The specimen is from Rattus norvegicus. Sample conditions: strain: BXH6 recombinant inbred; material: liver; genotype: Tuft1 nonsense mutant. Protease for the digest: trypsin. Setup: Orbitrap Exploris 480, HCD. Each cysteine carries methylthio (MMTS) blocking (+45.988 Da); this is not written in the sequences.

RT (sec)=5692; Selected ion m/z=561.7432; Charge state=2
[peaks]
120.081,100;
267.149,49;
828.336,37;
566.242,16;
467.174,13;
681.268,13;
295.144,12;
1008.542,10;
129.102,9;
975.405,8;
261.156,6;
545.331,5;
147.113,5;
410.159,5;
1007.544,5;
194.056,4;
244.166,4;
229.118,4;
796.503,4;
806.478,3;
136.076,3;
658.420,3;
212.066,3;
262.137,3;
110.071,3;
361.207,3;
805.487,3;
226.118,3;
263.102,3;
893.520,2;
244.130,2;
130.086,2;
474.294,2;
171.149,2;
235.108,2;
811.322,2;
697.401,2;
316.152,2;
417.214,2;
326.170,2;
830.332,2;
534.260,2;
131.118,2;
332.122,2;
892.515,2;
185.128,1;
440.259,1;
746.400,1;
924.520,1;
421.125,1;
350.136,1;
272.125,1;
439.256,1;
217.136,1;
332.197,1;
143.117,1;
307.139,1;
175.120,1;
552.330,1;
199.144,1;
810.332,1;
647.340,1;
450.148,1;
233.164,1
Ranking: {"FFFDVGCNK": "99%"}
Modified residues: only the fixed ones; Chemical formula: C52H71N11O13S2; Calculated mass: 1121.4674 Da; Precursor mass error: +3.9 ppm; Intensity explained: 72%; Cleavages seen: 7 of 8; Observed mass: 1121.472 Da; Residues the ladder does not order: G6-C7
Annotated peaks:
120.081 F immonium
267.149 a2
828.336 y7
566.242 y5
467.174 y4
681.268 y6
295.144 b2
129.102 y1-H2O
975.405 y8
261.156 y2
147.113 y1
263.102 int FD
244.130 y2-NH3
130.086 y1-NH3
235.108 int FD-CO
272.125 int DVG
810.332 y7-H2O
450.148 y4-NH3